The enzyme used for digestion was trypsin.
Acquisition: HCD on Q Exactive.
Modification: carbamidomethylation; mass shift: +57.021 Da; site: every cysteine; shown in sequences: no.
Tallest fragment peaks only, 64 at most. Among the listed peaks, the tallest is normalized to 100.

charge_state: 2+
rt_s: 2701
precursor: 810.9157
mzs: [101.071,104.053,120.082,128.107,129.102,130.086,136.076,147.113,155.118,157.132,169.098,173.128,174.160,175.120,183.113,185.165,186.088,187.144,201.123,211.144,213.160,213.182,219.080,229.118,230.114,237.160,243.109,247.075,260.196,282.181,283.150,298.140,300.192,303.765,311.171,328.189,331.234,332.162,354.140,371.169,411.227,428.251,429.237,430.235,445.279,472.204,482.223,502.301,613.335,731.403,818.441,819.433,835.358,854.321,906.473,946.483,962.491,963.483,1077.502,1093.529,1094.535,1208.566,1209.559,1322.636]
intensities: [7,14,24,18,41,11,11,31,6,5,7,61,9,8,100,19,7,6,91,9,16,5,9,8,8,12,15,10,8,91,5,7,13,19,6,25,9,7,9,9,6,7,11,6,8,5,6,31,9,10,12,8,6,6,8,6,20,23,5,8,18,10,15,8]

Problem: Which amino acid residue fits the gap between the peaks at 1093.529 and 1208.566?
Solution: Measured gap 115.037 versus residue mass 115.027: a match to aspartate (D).

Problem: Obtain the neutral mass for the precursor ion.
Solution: 1619.817 Da [(m/z − 1.00728) × 2].

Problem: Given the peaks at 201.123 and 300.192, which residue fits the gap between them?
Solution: The gap is 99.069, which matches valine (V), residue mass 99.068.

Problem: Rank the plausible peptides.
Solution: VTVLDMGSSTQGNAIK
Confidence: very high, 99%

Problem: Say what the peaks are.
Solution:
y1: 147.11
y2: 260.20
y3: 331.23
y4: 445.28
y5: 502.30
y7: 731.40
y8: 818.44
y10: 962.49
y11: 1093.53
y12: 1208.57
b2: 201.12
b3: 300.19
y1-H2O: 129.10
y1-NH3: 130.09
y4-NH3: 428.25
y6-NH3: 613.34
b2-H2O: 183.11
b3-H2O: 282.18
a2: 173.13
int VL-CO: 185.17
int QG: 186.09
int VL: 213.16
int DM-CO: 219.08
int LD: 229.12
int TQ: 230.11
int GNA: 243.11
int DM: 247.08
int VLD: 328.19
int QGNA: 371.17
int TVLD: 429.24
Q immonium: 101.07
M immonium: 104.05
y12 13C: 1209.56

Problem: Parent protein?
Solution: Zinc carboxypeptidase A 1 (CG2915, Q86P95), residues 174 to 189 (shared; other genes: 1).

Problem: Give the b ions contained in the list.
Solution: b2 and b3.

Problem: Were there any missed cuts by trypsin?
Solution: Missed sites: 0.

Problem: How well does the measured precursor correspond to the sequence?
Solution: The theoretical m/z is 810.9167, which gives an error of -1.2 ppm.